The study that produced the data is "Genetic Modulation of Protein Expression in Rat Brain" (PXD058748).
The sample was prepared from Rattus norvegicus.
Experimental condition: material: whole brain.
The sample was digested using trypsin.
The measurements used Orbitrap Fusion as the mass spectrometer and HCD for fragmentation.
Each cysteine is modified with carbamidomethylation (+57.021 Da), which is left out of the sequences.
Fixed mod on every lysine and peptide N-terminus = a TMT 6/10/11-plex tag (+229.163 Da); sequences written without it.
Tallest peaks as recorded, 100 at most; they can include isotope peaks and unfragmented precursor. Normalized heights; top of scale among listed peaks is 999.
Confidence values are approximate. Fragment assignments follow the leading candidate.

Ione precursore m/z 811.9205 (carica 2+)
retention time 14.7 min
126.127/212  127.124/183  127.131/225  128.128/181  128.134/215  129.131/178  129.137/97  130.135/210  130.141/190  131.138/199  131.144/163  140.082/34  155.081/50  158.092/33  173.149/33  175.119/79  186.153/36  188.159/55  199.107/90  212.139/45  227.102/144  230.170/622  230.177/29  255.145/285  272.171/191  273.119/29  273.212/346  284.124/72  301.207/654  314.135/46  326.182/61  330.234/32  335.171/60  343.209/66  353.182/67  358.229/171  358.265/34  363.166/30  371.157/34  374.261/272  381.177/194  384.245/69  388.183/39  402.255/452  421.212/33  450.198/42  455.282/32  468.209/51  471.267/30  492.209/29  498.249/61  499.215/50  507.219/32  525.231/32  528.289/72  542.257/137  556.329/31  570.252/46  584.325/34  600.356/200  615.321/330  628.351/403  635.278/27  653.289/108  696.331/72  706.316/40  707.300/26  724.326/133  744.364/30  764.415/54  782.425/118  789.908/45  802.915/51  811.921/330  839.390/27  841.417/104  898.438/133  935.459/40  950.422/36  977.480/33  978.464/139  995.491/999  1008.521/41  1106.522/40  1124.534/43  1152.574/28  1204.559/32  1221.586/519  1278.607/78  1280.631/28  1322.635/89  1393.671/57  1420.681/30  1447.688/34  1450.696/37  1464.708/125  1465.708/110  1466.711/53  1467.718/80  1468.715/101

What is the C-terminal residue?
The residue is arginine (R).

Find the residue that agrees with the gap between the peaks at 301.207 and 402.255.
That is a gap of 101.048, so it matches threonine (T) (residue mass 101.048).

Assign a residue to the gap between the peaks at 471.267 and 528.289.
Gap: 57.022 | Match: glycine (G) | Residue mass: 57.021

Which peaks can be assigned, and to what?
reporter	126.127
reporter	127.124
reporter	127.131
reporter	128.128
reporter	128.134
reporter	129.131
reporter	129.137
reporter	130.135
reporter	130.141
reporter	131.138
reporter	131.144
int PG	155.081
y1-NH3	158.092
y1	175.119
int TP	199.107
int PE	227.102
tag ion	230.170
y2-NH3	255.145
y2	272.171
int SGQ	273.119
a1	273.212
int EPG	284.124
b1	301.207
int PES	314.135
y3-NH3	326.182
y3	343.209
int GPES	371.157
a2	374.261
int PEPG	381.177
b2-H2O	384.245
b2	402.255
y8++	421.212
int PGPES	468.209
y4	471.267
y10++	498.249
int PESGQ	499.215
int PGPESG	525.231
y5	528.289
int PESGQA	570.252
a4	600.356
y6	615.321
b4	628.351
y7	744.364
b6-H2O	764.415
b6	782.425
p-H2O++	802.915
p++	811.921
y8	841.417
y9	898.438
y10-H2O	977.480
y10-NH3	978.464
y10	995.491
b8	1008.521
y11-H2O	1106.522
y11	1124.534
b10	1152.574
y12-NH3	1204.559
y12	1221.586
b11	1280.631
y13	1322.635

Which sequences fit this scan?
ATPEPGPESGQAPR (confidence 0.99)